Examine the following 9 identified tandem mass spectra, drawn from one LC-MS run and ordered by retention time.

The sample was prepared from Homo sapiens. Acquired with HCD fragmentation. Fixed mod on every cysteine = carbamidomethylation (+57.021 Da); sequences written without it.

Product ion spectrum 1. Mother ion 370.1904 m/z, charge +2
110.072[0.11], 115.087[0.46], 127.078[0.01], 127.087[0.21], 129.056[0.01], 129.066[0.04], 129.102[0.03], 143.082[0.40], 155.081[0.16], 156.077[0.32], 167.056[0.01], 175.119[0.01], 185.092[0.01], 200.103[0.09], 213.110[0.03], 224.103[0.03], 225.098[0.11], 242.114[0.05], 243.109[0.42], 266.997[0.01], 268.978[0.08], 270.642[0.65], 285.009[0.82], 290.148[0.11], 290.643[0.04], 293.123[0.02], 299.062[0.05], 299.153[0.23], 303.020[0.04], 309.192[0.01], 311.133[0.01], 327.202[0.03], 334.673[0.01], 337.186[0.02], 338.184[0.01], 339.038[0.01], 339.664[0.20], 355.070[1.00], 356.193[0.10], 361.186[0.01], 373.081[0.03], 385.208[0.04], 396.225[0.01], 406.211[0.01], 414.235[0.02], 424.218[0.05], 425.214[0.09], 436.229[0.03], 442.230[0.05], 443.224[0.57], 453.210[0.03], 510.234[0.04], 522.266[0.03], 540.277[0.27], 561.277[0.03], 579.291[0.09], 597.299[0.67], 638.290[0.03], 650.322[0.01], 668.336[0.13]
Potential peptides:
* AAGPSLSH (confidence 99%)
Fragment assignments: 110.072 (Imm-H) | 115.087 (a2) | 127.087 (internal-GP-CO) | 129.066 (internal-AG) | 143.082 (b2) | 155.081 (internal-GP) | 156.077 (y1) | 185.092 (internal-PS) | 200.103 (b3) | 213.110 (y4-H2O++) | 224.103 (internal-GPS-H2O) | 225.098 (y2-H2O) | 242.114 (internal-GPS) | 243.109 (y2) | 270.642 (y5++) | 290.148 (y6-H2O++) | 299.153 (y6++) | 334.673 (y7++) | 338.184 (y3-H2O) | 356.193 (y3) | 361.186 (p-H2O++) | 385.208 (internal-PSLS) | 425.214 (y4-H2O) | 443.224 (y4) | 522.266 (y5-H2O) | 540.277 (y5) | 579.291 (y6-H2O) | 597.299 (y6) | 650.322 (y7-H2O) | 668.336 (y7)

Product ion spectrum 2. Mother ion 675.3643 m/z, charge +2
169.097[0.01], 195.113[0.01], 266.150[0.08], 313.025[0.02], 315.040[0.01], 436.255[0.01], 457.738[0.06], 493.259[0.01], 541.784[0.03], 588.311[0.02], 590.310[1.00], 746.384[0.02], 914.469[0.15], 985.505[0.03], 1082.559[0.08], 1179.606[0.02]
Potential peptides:
* VAPPAPAASPAASSR (confidence 90%)
Fragment assignments: 169.097 (internal-AP) | 195.113 (internal-PP) | 266.150 (internal-APP) | 436.255 (b5) | 457.738 (y10++) | 493.259 (y11++) | 541.784 (y12++) | 588.311 (y6) | 590.310 (y13++) | 746.384 (y8) | 914.469 (y10) | 985.505 (y11) | 1082.559 (y12) | 1179.606 (y13)

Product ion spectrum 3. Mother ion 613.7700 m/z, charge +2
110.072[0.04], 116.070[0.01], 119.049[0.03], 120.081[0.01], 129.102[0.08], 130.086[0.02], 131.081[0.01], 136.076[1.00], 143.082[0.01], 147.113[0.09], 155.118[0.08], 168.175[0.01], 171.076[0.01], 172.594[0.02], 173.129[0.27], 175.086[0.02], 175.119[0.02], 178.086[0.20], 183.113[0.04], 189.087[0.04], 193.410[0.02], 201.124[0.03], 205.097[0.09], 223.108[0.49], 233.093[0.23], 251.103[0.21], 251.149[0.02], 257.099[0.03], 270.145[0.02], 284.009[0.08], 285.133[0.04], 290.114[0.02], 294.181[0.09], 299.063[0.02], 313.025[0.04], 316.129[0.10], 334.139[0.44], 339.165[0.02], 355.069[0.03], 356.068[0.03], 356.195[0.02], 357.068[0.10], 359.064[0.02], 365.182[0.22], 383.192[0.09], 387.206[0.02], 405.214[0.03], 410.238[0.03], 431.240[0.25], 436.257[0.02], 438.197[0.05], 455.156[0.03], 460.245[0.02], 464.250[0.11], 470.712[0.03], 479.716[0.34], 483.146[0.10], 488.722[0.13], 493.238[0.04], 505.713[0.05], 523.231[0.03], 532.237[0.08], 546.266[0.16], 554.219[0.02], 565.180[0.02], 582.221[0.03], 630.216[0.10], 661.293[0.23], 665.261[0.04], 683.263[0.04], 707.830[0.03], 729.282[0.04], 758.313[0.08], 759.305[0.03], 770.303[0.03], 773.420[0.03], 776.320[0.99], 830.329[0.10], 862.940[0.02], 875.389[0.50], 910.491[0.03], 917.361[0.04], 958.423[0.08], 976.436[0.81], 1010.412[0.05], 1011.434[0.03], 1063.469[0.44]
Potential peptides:
* YSTVDDDHFK (confidence 99%)
Fragment assignments: 110.072 (Imm-H) | 120.081 (Imm-F) | 129.102 (y1-H2O) | 130.086 (y1-NH3) | 136.076 (Imm-Y) | 147.113 (y1) | 171.076 (internal-ST-H2O) | 173.129 (internal-TV-CO) | 183.113 (internal-TV-H2O) | 189.087 (internal-ST) | 201.124 (internal-TV) | 223.108 (a2) | 233.093 (b2-H2O) | 251.103 (b2) | 285.133 (internal-HF) | 294.181 (y2) | 334.139 (b3-H2O) | 431.240 (y3) | 438.197 (y7++) | 479.716 (y8-H2O++) | 483.146 (internal-DDDH) | 488.722 (y8++) | 523.231 (y9-H2O++) | 532.237 (y9++) | 546.266 (y4) | 661.293 (y5) | 758.313 (y6-H2O) | 776.320 (y6) | 875.389 (y7) | 958.423 (y8-H2O) | 976.436 (y8) | 1063.469 (y9)

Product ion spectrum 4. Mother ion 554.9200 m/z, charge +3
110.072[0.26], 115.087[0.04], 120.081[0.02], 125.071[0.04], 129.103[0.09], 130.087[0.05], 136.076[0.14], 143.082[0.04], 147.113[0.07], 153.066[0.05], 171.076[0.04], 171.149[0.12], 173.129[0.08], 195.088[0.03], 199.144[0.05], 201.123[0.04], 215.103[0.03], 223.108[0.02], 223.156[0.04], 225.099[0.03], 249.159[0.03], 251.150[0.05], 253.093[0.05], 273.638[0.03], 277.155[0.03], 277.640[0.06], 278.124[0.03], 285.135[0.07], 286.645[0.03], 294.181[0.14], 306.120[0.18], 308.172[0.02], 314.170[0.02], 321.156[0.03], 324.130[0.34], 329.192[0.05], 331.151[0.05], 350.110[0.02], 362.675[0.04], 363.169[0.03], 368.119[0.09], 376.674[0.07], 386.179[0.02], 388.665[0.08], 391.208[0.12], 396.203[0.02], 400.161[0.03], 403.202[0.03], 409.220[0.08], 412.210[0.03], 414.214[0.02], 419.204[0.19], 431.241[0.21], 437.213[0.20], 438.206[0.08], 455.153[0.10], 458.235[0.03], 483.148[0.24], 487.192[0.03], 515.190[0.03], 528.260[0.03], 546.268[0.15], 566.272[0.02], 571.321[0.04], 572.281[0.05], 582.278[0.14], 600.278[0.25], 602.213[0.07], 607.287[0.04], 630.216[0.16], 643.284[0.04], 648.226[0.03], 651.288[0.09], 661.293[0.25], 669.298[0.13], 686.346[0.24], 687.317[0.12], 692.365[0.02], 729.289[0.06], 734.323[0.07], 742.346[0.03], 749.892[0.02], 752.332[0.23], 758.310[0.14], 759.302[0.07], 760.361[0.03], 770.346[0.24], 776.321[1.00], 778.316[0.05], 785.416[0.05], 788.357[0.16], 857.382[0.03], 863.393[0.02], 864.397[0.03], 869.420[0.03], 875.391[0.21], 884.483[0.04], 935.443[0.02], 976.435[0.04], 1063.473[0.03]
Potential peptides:
* EGHIYSTVDDDHFK (confidence 99%)
Fragment assignments: 110.072 (Imm-H) | 120.081 (Imm-F) | 129.103 (y1-H2O) | 130.087 (y1-NH3) | 136.076 (Imm-Y) | 147.113 (y1) | 173.129 (internal-TV-CO) | 195.088 (internal-GH) | 201.123 (internal-TV) | 215.103 (internal-VD) | 223.156 (internal-HI-CO) | 225.099 (internal-DH-CO) | 251.150 (internal-HI) | 253.093 (internal-DH) | 273.638 (y4++) | 277.155 (y2-NH3) | 285.135 (internal-HF) | 294.181 (y2) | 306.120 (b3-H2O) | 308.172 (internal-GHI) | 324.130 (b3) | 331.151 (y5++) | 368.119 (internal-DDH) | 388.665 (y6++) | 400.161 (internal-DHF) | 409.220 (a4) | 414.214 (y3-NH3) | 419.204 (b4-H2O) | 431.241 (y3) | 437.213 (b4) | 483.148 (internal-DDDH) | 515.190 (internal-DDHF) | 528.260 (y4-H2O) | 546.268 (y4) | 572.281 (a5) | 600.278 (b5) | 643.284 (y5-H2O) | 661.293 (y5) | 669.298 (b6-H2O) | 687.317 (b6) | 758.310 (y6-H2O) | 759.302 (y6-NH3) | 760.361 (a7) | 770.346 (b7-H2O) | 776.321 (y6) | 788.357 (b7) | 857.382 (y7-H2O) | 869.420 (b8-H2O) | 875.391 (y7) | 976.435 (y8) | 1063.473 (y9)

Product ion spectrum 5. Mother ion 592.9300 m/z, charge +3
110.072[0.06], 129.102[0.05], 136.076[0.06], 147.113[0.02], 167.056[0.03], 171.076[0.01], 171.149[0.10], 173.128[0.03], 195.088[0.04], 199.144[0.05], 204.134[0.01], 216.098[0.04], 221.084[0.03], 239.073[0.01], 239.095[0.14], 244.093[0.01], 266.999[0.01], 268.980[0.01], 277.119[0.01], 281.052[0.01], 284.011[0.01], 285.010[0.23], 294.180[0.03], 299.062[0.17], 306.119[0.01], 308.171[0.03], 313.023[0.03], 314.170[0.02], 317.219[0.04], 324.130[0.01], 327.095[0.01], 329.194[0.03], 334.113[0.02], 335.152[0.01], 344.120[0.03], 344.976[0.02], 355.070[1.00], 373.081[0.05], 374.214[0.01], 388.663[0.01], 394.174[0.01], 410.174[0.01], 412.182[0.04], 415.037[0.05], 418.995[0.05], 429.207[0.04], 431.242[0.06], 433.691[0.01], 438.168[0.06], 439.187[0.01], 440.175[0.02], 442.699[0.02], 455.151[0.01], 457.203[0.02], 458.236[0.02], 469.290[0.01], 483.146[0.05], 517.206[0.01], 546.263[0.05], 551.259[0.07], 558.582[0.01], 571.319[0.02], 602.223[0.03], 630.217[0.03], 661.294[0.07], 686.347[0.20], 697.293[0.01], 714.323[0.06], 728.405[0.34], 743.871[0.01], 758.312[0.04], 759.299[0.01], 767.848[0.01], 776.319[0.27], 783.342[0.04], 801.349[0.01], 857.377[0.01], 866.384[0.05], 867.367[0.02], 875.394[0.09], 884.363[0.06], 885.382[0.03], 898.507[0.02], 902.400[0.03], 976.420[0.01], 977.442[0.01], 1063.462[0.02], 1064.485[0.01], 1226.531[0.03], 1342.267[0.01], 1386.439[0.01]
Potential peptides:
* NEGHIYSTVDDDHFK (confidence 90%)
Fragment assignments: 110.072 (Imm-H) | 129.102 (y1-H2O) | 136.076 (Imm-Y) | 147.113 (y1) | 216.098 (a2) | 244.093 (b2) | 294.180 (y2) | 306.119 (internal-EGH-H2O) | 308.171 (internal-GHI) | 324.130 (internal-EGH) | 388.663 (y6++) | 431.242 (y3) | 438.168 (b4) | 442.699 (b8-H2O++) | 483.146 (internal-DDDH) | 546.263 (y4) | 551.259 (b5) | 661.294 (y5) | 697.293 (b6-NH3) | 714.323 (b6) | 758.312 (y6-H2O) | 759.299 (y6-NH3) | 776.319 (y6) | 783.342 (b7-H2O) | 801.349 (b7) | 857.377 (y7-H2O) | 875.394 (y7) | 885.382 (b8-NH3) | 902.400 (b8) | 976.420 (y8) | 1063.462 (y9) | 1226.531 (y10)

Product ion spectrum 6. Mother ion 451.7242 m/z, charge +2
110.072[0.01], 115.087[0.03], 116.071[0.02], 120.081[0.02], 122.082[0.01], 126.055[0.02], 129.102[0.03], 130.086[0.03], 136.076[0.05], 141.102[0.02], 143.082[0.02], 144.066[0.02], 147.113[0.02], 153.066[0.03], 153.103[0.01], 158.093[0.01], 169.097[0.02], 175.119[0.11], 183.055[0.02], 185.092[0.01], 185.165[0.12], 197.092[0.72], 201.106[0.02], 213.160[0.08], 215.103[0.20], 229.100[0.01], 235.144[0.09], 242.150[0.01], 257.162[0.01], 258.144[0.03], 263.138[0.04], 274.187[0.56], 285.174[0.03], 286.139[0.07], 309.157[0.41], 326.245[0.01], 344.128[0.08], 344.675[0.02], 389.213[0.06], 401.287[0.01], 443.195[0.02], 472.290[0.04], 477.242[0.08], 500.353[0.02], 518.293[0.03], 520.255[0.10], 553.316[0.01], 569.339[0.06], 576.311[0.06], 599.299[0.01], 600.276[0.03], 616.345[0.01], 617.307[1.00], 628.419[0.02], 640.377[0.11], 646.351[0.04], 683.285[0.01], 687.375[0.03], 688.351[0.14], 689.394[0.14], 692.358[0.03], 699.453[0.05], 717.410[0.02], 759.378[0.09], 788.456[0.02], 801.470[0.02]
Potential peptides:
* [+42.0106]-TAAPMDVR (confidence 99%)
Fragment assignments: 115.087 (internal-AA-CO) | 116.071 (a1) | 141.102 (internal-AP-CO) | 143.082 (internal-AA) | 144.066 (b1) | 158.093 (y1-NH3) | 169.097 (internal-AP) | 175.119 (y1) | 197.092 (b2-H2O) | 201.106 (internal-PM-CO) | 215.103 (b2) | 229.100 (internal-PM) | 257.162 (y2-NH3) | 258.144 (a3) | 274.187 (y2) | 286.139 (b3) | 309.157 (y5++) | 344.128 (internal-PMD) | 344.675 (y6++) | 389.213 (y3) | 443.195 (internal-PMDV) | 520.255 (y4) | 599.299 (y5-H2O) | 600.276 (y5-NH3) | 617.307 (y5) | 688.351 (y6) | 759.378 (y7)

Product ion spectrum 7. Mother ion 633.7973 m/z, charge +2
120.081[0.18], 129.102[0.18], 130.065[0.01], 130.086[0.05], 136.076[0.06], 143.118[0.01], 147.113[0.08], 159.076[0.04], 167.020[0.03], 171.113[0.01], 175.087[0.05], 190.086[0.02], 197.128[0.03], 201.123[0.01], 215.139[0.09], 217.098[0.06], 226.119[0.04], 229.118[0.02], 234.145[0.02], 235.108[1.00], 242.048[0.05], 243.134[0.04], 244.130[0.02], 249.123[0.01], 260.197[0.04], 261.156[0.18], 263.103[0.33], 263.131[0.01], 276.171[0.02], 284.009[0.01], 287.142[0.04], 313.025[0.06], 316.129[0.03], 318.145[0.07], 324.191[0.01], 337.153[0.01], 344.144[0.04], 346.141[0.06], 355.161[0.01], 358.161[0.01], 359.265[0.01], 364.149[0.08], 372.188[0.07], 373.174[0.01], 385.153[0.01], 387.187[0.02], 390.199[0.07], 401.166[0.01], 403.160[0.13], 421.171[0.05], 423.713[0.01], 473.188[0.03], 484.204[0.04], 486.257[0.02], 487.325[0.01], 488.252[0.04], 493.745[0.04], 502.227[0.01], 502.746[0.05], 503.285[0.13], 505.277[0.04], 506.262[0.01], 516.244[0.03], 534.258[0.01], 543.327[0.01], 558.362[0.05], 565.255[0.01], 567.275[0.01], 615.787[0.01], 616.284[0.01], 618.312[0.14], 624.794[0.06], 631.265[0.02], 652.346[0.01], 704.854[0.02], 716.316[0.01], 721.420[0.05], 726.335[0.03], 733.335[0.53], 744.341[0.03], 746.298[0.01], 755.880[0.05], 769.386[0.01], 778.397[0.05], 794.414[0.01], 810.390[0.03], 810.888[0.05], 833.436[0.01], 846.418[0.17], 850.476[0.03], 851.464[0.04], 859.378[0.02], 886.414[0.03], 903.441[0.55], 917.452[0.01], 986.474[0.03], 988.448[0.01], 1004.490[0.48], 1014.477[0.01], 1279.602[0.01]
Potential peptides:
* DFTGIDDLENK (confidence 99%)
Fragment assignments: 120.081 (Imm-F) | 129.102 (y1-H2O) | 130.086 (y1-NH3) | 143.118 (internal-GI-CO) | 147.113 (y1) | 159.076 (internal-TG) | 171.113 (internal-GI) | 201.123 (internal-ID-CO) | 215.139 (internal-LE-CO) | 229.118 (internal-ID) | 235.108 (a2) | 243.134 (internal-LE) | 244.130 (y2-NH3) | 249.123 (internal-FT) | 261.156 (y2) | 263.103 (b2) | 344.144 (internal-IDD) | 346.141 (b3-H2O) | 358.161 (internal-DLE) | 364.149 (b3) | 372.188 (y3-H2O) | 373.174 (y3-NH3) | 387.187 (internal-TGID) | 390.199 (y3) | 401.166 (internal-GIDD) | 403.160 (b4-H2O) | 421.171 (b4) | 423.713 (y7++) | 473.188 (internal-DDLE) | 486.257 (y4-NH3) | 493.745 (y9-H2O++) | 502.746 (y9++) | 503.285 (y4) | 506.262 (a5) | 516.244 (b5-H2O) | 534.258 (b5) | 567.275 (y10-H2O++) | 618.312 (y5) | 624.794 (p-H2O++) | 716.316 (y6-NH3) | 733.335 (y6) | 746.298 (b7-H2O) | 846.418 (y7) | 859.378 (b8-H2O) | 886.414 (y8-NH3) | 903.441 (y8) | 986.474 (y9-H2O) | 1004.490 (y9)

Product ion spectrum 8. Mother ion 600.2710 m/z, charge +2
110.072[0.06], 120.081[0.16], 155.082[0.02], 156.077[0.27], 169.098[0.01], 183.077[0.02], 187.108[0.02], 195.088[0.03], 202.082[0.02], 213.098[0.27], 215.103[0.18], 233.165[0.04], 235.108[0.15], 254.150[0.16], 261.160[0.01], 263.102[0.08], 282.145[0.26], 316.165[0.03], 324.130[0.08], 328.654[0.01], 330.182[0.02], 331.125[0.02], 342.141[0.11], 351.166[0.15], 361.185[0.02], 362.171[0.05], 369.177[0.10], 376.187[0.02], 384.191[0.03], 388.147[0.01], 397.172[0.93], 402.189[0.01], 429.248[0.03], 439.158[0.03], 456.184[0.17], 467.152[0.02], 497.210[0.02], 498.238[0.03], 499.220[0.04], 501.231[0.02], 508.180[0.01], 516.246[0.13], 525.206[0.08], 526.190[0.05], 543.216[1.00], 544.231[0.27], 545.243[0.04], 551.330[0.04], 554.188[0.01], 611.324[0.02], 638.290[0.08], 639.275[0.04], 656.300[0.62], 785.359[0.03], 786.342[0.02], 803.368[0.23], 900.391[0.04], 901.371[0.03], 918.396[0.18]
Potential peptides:
* [-17.0265]-QAVDFLSNEGH (confidence 99%)
Fragment assignments: 110.072 (Imm-H) | 120.081 (Imm-F) | 155.082 (a2) | 156.077 (y1) | 183.077 (b2) | 187.108 (internal-VD-CO) | 195.088 (y2-H2O) | 202.082 (internal-SN) | 213.098 (y2) | 215.103 (internal-VD) | 233.165 (internal-FL-CO) | 235.108 (internal-DF-CO) | 254.150 (a3) | 261.160 (internal-FL) | 263.102 (internal-DF) | 282.145 (b3) | 324.130 (y3-H2O) | 328.654 (y6++) | 331.125 (internal-SNE) | 342.141 (y3) | 362.171 (internal-VDF) | 369.177 (a4) | 376.187 (internal-DFL) | 388.147 (internal-SNEG) | 397.172 (b4) | 402.189 (y7++) | 439.158 (y4-NH3) | 456.184 (y4) | 525.206 (y5-H2O) | 526.190 (y5-NH3) | 543.216 (y5) | 638.290 (y6-H2O) | 639.275 (y6-NH3) | 656.300 (y6) | 785.359 (y7-H2O) | 786.342 (y7-NH3) | 803.368 (y7) | 900.391 (y8-H2O) | 901.371 (y8-NH3) | 918.396 (y8)

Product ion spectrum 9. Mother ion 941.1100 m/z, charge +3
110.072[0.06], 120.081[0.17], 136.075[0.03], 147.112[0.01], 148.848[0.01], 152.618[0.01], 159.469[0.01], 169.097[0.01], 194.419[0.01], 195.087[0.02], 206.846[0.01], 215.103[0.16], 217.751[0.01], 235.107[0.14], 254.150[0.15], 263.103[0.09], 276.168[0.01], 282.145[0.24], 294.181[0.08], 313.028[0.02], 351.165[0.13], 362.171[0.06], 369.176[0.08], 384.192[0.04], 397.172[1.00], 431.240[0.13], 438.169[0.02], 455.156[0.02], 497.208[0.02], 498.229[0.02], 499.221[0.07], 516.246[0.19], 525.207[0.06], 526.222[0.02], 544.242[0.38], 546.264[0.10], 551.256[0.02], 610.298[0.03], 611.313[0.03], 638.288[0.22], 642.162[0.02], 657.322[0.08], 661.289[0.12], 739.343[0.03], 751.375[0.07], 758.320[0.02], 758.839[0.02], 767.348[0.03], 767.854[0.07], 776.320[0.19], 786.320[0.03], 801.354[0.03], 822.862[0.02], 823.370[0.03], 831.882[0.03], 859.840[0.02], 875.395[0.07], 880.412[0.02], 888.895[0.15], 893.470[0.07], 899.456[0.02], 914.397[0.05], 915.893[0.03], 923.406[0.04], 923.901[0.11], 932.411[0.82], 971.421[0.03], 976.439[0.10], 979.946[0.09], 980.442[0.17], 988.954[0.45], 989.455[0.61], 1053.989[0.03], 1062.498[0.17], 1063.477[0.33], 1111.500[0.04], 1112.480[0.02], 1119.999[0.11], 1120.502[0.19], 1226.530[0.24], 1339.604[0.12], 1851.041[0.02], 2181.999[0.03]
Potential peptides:
* [+43.0058]-IKQAVDFLSNEGHIYSTVDDDHFK (confidence 90%)
Fragment assignments: 110.072 (Imm-H) | 120.081 (Imm-F) | 136.075 (Imm-Y) | 147.112 (y1) | 195.087 (internal-GH) | 215.103 (internal-VD) | 235.107 (internal-DF-CO) | 263.103 (internal-DF) | 294.181 (y2) | 362.171 (internal-VDF) | 431.240 (y3) | 546.264 (y4) | 661.289 (y5) | 758.320 (y6-H2O) | 758.839 (y13-NH3++) | 767.348 (y13++) | 776.320 (y6) | 822.862 (y14-H2O++) | 823.370 (y14-NH3++) | 831.882 (y14++) | 875.395 (y7) | 888.895 (y15++) | 923.406 (y16-H2O++) | 923.901 (y16-NH3++) | 932.411 (y16++) | 976.439 (y8) | 979.946 (y17-H2O++) | 980.442 (y17-NH3++) | 988.954 (y17++) | 989.455 (y17++ iso1) | 1053.989 (y18-NH3++) | 1062.498 (y18++) | 1063.477 (y9) | 1111.500 (y19-NH3++) | 1119.999 (y19++) | 1120.502 (y19++ iso1) | 1226.530 (y10) | 1339.604 (y11)